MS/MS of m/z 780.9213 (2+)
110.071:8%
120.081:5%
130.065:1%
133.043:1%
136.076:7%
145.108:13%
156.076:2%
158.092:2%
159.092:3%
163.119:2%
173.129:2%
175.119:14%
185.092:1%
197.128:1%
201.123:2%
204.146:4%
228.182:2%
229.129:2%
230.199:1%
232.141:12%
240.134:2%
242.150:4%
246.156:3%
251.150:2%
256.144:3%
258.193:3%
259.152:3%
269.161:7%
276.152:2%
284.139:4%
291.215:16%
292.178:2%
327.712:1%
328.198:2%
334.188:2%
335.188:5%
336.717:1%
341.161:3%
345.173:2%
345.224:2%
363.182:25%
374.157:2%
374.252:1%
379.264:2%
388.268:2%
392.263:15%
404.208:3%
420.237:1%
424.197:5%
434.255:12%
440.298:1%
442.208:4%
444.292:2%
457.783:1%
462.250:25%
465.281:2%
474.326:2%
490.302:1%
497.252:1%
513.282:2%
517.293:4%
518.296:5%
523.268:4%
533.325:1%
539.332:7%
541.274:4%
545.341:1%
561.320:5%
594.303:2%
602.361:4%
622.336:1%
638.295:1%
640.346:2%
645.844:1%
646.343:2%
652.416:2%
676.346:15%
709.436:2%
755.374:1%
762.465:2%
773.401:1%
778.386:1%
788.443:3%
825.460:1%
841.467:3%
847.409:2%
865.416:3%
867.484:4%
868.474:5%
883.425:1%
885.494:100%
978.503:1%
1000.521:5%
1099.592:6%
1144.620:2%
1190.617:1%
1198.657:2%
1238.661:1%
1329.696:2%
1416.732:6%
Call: [+144.1021]-SMVVDPWGTVVAR - confident, 99%
Elemental formula: C67[13C]3H113N18[15N]O19S; Theoretical neutral mass: 1559.8252 Da; Intensity explained: 64%; Organism: Mus musculus; Measured neutral mass: 1559.828 Da
Explained peaks: y1 (175.119) | y2 (246.156) | y3 (345.224) | y4 (444.292) | y5 (545.341) | y6 (602.361) | y7 (788.443) | y8 (885.494) | y9 (1000.521) | y10 (1099.592) | y11 (1198.657) | y12 (1329.696) | b1 (232.141) | b2 (363.182) | b3 (462.250) | b4 (561.320) | b5 (676.346) | b6 (773.401) | y1-17 (158.092) | y2-17 (229.129) | y3-17 (328.198) | y8-18 (867.484) | y8-17 (868.474) | b2-18 (345.173) | a1 (204.146) | a2 (335.188) | a3 (434.255) | a4 (533.325) | int TV-28 (173.129) | int TV (201.123) | int PW-28 (256.144) | int PW (284.139) | int PWG (341.161) | int PWGT (442.208) | int PWGTV (541.274) | int PWGTVV (640.346) | imm. W (159.092) | intact tag (145.108)

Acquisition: Species sampled: Mus musculus. Conditions of this sample: material: sperm; itraq mix: Cmtm4 knockout and wild type. The peptides come from proteins digested with trypsin. Instrument = Q Exactive.